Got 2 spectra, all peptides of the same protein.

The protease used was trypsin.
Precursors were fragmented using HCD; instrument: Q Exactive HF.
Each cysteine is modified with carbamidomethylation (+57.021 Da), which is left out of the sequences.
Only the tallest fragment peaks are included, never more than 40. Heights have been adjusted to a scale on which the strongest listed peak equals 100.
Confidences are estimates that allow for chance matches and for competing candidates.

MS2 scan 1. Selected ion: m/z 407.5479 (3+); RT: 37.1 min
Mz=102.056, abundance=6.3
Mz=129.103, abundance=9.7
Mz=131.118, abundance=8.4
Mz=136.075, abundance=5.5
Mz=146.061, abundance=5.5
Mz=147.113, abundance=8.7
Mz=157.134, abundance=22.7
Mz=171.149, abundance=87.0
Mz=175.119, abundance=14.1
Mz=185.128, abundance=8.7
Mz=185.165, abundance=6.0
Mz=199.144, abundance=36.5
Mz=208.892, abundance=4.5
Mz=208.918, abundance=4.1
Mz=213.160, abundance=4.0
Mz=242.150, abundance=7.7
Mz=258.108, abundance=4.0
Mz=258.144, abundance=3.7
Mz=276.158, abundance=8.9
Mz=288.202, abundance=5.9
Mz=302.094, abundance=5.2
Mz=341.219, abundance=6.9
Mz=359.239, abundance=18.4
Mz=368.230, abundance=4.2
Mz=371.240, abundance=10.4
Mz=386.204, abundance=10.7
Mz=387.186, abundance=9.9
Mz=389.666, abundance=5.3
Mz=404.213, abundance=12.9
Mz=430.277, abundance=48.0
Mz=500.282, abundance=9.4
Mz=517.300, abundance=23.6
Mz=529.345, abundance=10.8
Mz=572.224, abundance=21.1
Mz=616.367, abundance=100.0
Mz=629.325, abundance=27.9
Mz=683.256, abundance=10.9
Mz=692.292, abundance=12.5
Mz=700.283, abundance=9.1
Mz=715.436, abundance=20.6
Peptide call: M[Oxidation]KSAEEVAALR (0.99)
Fragment matches: y1 (175.119); y2 (288.202); y3 (359.239); y4 (430.277); y5 (529.345); b6 (692.292); imm(E) (102.056)
Another precursor seems to contribute: VVVIQEK [z=2] - y1 (147.113); b2 (199.144); y3 (404.213); y4 (517.300); y5 (616.367); y6 (715.436)

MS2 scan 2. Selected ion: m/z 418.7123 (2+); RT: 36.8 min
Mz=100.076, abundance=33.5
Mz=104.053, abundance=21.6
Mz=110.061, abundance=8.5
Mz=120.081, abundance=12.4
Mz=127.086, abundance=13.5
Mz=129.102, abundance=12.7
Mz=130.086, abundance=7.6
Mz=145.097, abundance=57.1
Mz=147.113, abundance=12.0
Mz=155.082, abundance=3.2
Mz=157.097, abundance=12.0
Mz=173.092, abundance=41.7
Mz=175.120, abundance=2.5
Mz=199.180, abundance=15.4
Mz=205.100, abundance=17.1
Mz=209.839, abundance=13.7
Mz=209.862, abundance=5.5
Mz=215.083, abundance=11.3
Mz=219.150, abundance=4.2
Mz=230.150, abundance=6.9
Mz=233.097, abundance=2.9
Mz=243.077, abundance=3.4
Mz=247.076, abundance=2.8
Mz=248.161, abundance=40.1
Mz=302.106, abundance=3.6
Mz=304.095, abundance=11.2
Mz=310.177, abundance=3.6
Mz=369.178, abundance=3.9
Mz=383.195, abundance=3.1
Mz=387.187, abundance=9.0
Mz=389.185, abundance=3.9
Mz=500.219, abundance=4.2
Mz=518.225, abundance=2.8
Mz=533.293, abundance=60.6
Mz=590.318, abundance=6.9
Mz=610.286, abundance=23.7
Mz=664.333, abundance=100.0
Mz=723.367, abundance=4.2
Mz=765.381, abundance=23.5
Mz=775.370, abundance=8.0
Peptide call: ATMDGLTK (0.99)
Fragment matches: y1 (147.113); y2 (248.161); y5 (533.293); y6 (664.333); y7 (765.381); y7²⁺ (383.195); b2 (173.092); y1-H2O (129.102); y1-NH3 (130.086); y2-H2O (230.150); b2-H2O (155.082); a2 (145.097); internal-TM-CO (205.100); internal-TM-H2O (215.083); internal-TM (233.097); internal-MD (247.076); internal-MDG (304.095); internal-DGLT (387.187); imm(M) (104.053)

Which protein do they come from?
Small ribosomal subunit protein uS5 (rpsE, A0A3Q8CWZ7, Liquorilactobacillus hordei).

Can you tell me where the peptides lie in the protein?
ATMDGLTK (139-146), MKSAEEVAALR (147-157).

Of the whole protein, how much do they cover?
Of the 166 residues in the protein, the peptides cover 19, or 11%.